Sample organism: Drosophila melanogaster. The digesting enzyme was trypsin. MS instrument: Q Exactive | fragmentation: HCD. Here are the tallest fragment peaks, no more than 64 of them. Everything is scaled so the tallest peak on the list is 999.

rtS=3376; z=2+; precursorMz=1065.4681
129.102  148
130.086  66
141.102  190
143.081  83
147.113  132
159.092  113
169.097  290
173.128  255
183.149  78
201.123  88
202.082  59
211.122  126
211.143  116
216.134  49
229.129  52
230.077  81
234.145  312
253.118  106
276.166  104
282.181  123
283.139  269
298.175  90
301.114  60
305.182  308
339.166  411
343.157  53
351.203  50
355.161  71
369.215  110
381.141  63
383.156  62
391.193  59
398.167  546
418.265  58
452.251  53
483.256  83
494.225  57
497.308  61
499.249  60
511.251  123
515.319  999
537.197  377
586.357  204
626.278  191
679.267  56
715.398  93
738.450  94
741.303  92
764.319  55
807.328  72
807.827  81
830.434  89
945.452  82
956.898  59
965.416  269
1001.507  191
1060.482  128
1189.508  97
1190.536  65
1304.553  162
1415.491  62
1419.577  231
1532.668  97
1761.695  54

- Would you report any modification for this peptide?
  No, none.

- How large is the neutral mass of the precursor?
  2128.922 Da, obtained as 2 × (m/z − 1.00728).

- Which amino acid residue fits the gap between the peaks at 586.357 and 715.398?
  The gap equals 129.041 and corresponds to glutamate (E), which has a residue mass of 129.043.

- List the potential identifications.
  SLPANDLDDEDDDEAPLASK [99%]

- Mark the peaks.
  - y1, 147.113
- y2, 234.145
- y3, 305.182
- y4, 418.265
- y5, 515.319
- y6, 586.357
- y7, 715.398
- y8, 830.434
- y9, 945.452
- y10, 1060.482
- y11, 1189.508
- y12, 1304.553
- y13, 1419.577
- y14, 1532.668
- y18++, 965.416
- b2, 201.123
- b3, 298.175
- b4, 369.215
- b5, 483.256
- y1-H2O, 129.102
- y1-NH3, 130.086
- y2-H2O, 216.134
- y5-H2O, 497.308
- y18-NH3++, 956.898
- b4-H2O, 351.203
- a2, 173.128
- int(PA-CO), 141.102
- int(PA), 169.097
- int(LP-CO), 183.149
- int(ND-CO), 202.082
- int(LP), 211.143
- int(ND), 230.077
- int(LPA), 282.181
- int(PAN), 283.139
- int(AND), 301.114
- int(PAND), 398.167
- int(PANDL), 511.251
- int(PANDLD), 626.278

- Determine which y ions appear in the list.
  y1, y2, y3, y4, y5, y6, y7, y8, y9, y10, y11, y12, y13, y14 and y18.